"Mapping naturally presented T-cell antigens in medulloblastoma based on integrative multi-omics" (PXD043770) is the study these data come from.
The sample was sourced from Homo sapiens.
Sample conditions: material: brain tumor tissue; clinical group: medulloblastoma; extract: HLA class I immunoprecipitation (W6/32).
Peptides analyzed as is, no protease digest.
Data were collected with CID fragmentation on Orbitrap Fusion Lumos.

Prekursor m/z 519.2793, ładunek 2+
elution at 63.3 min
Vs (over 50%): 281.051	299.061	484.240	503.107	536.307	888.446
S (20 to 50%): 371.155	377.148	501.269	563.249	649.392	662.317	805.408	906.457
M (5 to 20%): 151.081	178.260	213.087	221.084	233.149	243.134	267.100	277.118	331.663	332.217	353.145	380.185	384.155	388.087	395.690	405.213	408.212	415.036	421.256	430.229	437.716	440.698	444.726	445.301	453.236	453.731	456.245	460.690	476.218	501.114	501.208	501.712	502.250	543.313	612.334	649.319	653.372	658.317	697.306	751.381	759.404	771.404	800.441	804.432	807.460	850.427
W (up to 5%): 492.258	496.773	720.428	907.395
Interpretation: ETSALKFEI
Match confidence: 99%
Modified residues: none | Formula: C47H76N10O16 | Calculated mass: 1036.5441 Da | Matched intensity: 39% | Cleavages seen: 6 of 8 | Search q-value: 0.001 | Protein's organism: Homo sapiens | Measured neutral mass: 1036.544 Da
Explained peaks: b2-H2O at 213.09, y2-H2O at 243.13, b4-H2O at 371.16, int. KFE at 405.21, y3 at 408.21, b8-H2O(2+) at 444.73, b8(2+) at 453.73, b5-H2O at 484.24, b5 at 502.25, y4 at 536.31, b6-H2O at 612.33, y5 at 649.39, y6 at 720.43, b7-H2O at 759.40, y7 at 807.46, b8-H2O at 888.45, b8 at 906.46